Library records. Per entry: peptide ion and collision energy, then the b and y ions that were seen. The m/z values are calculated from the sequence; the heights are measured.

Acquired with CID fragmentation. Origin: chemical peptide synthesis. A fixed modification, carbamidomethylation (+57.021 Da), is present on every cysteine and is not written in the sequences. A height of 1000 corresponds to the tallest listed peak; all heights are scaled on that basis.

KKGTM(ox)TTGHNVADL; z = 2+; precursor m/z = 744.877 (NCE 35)
318.166 <23> y3
411.213 <35> b8^2
531.277 <35> y5
536.764 <93> b10^2
537.748 <58> y10^2
562.302 <23> b5
586.298 <267> b11^2
588.272 <12> y11^2
616.782 <23> y12^2
621.817 <477> b12^2
663.349 <47> b6
668.336 <47> y6
679.330 <1000> b13^2
680.830 <360> y13^2
725.358 <35> y7
764.397 <23> b7
821.419 <12> b8
826.405 <23> y8
927.453 <47> y9
958.477 <47> b9
1072.520 <23> b10
1232.558 <47> y12

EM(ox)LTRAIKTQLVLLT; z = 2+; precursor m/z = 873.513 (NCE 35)
530.795 <20> b9^2
550.358 <10> y10^2
558.386 <20> y5
594.824 <30> b10^2
628.408 <30> y11^2
647.318 <80> b5
651.366 <140> b11^2
678.932 <60> y12^2
700.900 <140> b12^2
718.355 <90> b6
735.474 <80> y13^2
757.442 <490> b13^2
787.492 <50> y7
808.992 <110> y14^2
813.984 <930> b14^2
831.439 <1000> b7
915.587 <60> y8
959.534 <240> b8
1028.671 <20> y9
1060.582 <80> b9
1188.641 <70> b10
1301.725 <60> b11
1400.793 <30> b12

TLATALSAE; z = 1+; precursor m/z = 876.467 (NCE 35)
419.214 <95> y4
458.261 <143> b5
490.251 <119> y5
571.345 <643> b6
591.298 <190> y6
658.377 <476> b7
662.336 <214> y7
729.414 <1000> b8

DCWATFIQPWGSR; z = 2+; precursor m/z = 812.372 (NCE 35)
276.065 <30> b2
319.172 <40> y3
422.227 <20> y7^2
462.144 <50> b3
505.252 <30> y4
533.181 <90> b4
546.285 <10> y9^2
602.305 <1000> y5
634.229 <110> b5
674.844 <50> y11^2
730.363 <670> y6
754.859 <40> y12^2
781.297 <260> b6
843.447 <320> y7
894.381 <440> b7
990.516 <240> y8
1022.440 <350> b8
1091.563 <230> y9
1119.493 <20> b9
1162.600 <100> y10
1305.572 <50> b10
1348.680 <40> y11
1362.594 <20> b11
1449.626 <20> b12

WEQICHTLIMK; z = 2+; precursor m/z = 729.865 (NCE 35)
278.153 <266> y2
316.129 <177> b2
371.718 <63> y6^2
391.237 <203> y3
427.684 <25> b6^2
444.188 <380> b3
451.733 <38> y7^2
478.208 <13> b7^2
504.321 <190> y4
508.275 <13> y8^2
534.750 <38> b8^2
557.272 <190> b4
572.304 <583> y9^2
591.292 <101> b9^2
605.369 <266> y5
636.826 <304> y10^2
656.812 <127> b10^2
717.302 <38> b5
742.428 <240> y6
854.361 <165> b6
902.459 <1000> y7
955.409 <114> b7
1015.543 <759> y8
1068.493 <266> b8
1143.601 <418> y9
1181.577 <646> b9
1272.644 <51> y10
1312.618 <380> b10

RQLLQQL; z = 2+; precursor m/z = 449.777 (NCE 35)
132.102 <38> y1
256.171 <26> b4^2
260.160 <321> y2
285.167 <64> b2
320.200 <308> b5^2
384.230 <1000> b6^2
388.219 <244> y3
398.251 <218> b3
501.303 <103> y4
511.335 <628> b4
614.387 <38> y5
639.394 <756> b5
767.452 <333> b6

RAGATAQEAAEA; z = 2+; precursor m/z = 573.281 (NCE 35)
219.098 <40> y2
290.135 <20> y3
356.204 <20> b4
361.172 <20> y4
428.717 <40> b9^2
457.252 <20> b5
464.236 <250> b10^2
490.214 <30> y5
528.289 <1000> b6
618.273 <20> y6
656.347 <40> b7
785.390 <50> b8
790.358 <20> y8
856.427 <120> b9
927.464 <250> b10

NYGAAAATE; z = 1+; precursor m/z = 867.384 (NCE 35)
406.172 <49> b4
462.219 <98> y5
477.209 <244> b5
533.257 <98> y6
548.246 <390> b6
590.278 <268> y7
619.283 <854> b7
720.331 <1000> b8
753.341 <171> y8

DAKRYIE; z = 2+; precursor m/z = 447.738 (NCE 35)
148.060 <40> y1
187.071 <30> b2
261.145 <10> y2
354.706 <170> y5^2
374.211 <220> b6^2
390.224 <1000> y6^2
424.208 <20> y3
471.267 <20> b4
580.309 <70> y4
634.331 <30> b5
708.404 <60> y5
747.415 <60> b6

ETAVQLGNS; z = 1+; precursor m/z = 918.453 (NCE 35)
302.135 <22> b3
390.198 <100> y4
401.203 <67> b4
518.257 <789> y5
529.262 <389> b5
617.325 <233> y6
642.346 <911> b6
688.362 <167> y7
699.367 <456> b7
813.410 <1000> b8

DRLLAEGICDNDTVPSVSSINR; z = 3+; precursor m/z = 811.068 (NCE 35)
402.246 <10> y3
430.235 <260> y8^2
479.769 <30> y9^2
489.278 <40> y4
498.303 <20> b4
569.341 <20> b5
576.310 <130> y5
629.298 <10> b11^2
675.378 <50> y6
686.812 <40> b12^2
698.383 <30> b6
737.336 <120> b13^2
755.405 <20> b7
762.410 <60> y7
782.357 <80> y14^2
786.870 <930> b14^2
859.463 <1000> y8
867.410 <20> y16^2
868.489 <40> b8
878.912 <20> b16^2
928.446 <90> b17^2
931.931 <20> y17^2
958.532 <50> y9
967.450 <30> y18^2
971.962 <50> b18^2
1059.579 <30> y10
1072.020 <30> b20^2
1129.042 <20> b21^2
1143.546 <10> b10
1572.732 <110> b14

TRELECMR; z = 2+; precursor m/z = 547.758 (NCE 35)
175.119 <190> y1
258.156 <150> b2
298.120 <10> y4^2
306.159 <90> y2
315.166 <20> b5^2
354.662 <20> y5^2
387.199 <120> b3
395.182 <30> b6^2
419.183 <30> y6^2
460.702 <40> b7^2
466.190 <900> y3
497.234 <170> y7^2
500.283 <210> b4
595.233 <350> y4
629.325 <760> b5
708.317 <540> y5
789.356 <280> b6
837.359 <1000> y6
920.396 <370> b7

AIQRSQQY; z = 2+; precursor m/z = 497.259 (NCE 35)
182.081 <190> y1
185.128 <150> b2
310.140 <170> y2
313.187 <60> b3
341.169 <20> y5^2
342.693 <60> b6^2
405.199 <310> y6^2
406.722 <1000> b7^2
438.198 <50> y3
461.741 <20> y7^2
469.288 <180> b4
525.230 <70> y4
556.320 <100> b5
681.331 <160> y5
684.379 <410> b6
809.390 <450> y6
812.437 <360> b7

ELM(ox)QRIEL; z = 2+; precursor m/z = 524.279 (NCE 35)
243.134 <391> b2
261.145 <161> y2
337.668 <34> b5^2
374.229 <46> y3
390.169 <23> b3
394.210 <80> b6^2
403.215 <126> y6^2
458.731 <1000> b7^2
518.228 <23> b4
530.330 <92> y4
658.388 <149> y5
674.329 <57> b5
787.413 <218> b6
805.424 <149> y6
916.456 <80> b7
918.508 <57> y7